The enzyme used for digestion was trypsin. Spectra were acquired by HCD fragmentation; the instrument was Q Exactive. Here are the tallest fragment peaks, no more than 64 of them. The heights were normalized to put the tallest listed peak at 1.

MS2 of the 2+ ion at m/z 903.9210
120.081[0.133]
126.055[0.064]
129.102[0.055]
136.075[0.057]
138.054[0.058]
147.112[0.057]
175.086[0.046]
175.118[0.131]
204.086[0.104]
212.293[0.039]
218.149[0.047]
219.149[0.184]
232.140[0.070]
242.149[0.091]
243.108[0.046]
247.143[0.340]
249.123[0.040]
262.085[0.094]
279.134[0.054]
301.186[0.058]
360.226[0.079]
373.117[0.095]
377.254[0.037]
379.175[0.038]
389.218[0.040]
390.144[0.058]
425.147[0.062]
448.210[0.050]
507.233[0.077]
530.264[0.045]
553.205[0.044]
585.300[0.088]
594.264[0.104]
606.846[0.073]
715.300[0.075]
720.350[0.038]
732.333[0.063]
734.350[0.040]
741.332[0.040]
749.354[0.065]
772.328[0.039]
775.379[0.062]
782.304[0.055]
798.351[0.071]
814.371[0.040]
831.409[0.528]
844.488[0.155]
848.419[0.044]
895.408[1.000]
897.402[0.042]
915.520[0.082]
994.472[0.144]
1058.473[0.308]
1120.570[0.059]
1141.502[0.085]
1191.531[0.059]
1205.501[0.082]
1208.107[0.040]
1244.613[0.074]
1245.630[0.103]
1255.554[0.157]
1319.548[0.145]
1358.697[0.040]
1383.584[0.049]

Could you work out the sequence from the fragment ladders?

Precursor record: m/z 903.9210 | charge 2+ | neutral mass 1805.827 Da.

y series read C-terminus first; origin at water plus a proton (19.018):
y1 175.118: +156.100 = R
y2 232.140: +57.022 = G
y3 379.175: +147.035 = M(+15.99)
y ion 507.233: +128.058 = possibly Q, or A + G
y ion 594.264: +87.031 = S
y ion 741.332: +147.068 = F
y ion 798.351: +57.019 = G
y ion 895.408: +97.057 = P
y ion 1058.473: +163.065 = Y
y ion 1205.501: +147.028 = M(+15.99)
y ion 1319.548: +114.047 = N
The whole peptide (MH+) lies 487.29 above the last y ion, matching residues left unassigned

We read the b series from the N-terminus, starting from a proton (1.007):
b2 247.143: +246.136 = possibly F + V
b3 360.226: +113.083 = L/I

Across the two ladders, b 360.226 to the complement of y 1319.548: 128.07 = Q

Putting the steps together: <246.136>LQNM[Oxidation]YPGFS<128.058>M[Oxidation]GR. This is not a full sequence. Leu and Ile weigh the same, so both are written L.

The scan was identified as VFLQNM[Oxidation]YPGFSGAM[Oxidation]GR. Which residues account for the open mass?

- VF: calculated 246.137, observed 246.136
- GA: calculated 128.059, observed 128.058
Total: 1805.823 Da calculated, 1805.827 Da from the precursor.

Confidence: secure
Annotated peaks: 175.118 is y1; 232.140 is y2; 379.175 is y3; 507.233 is y5; 594.264 is y6; 741.332 is y7; 798.351 is y8; 895.408 is y9; 448.210 is y9++; 1058.473 is y10; 1205.501 is y11; 1319.548 is y12; 247.143 is b2; 360.226 is b3; 530.264 is y6-CH4SO; 831.409 is y9-CH4SO; 994.472 is y10-CH4SO; 1141.502 is y11-CH4SO; 1255.554 is y12-CH4SO; 715.300 is y13-H2O++; 772.328 is y14-NH3++; 585.300 is b5-NH3; 732.333 is b6-NH3; 219.149 is a2; 242.149 is int. LQ; 243.108 is int. QN; 262.085 is int. NM[Oxidation]; 389.218 is int. FLQ; 390.144 is int. QNM[Oxidation]; 425.147 is int. NM[Oxidation]Y; 553.205 is int. QNM[Oxidation]Y; 120.081 is F immonium; 136.075 is Y immonium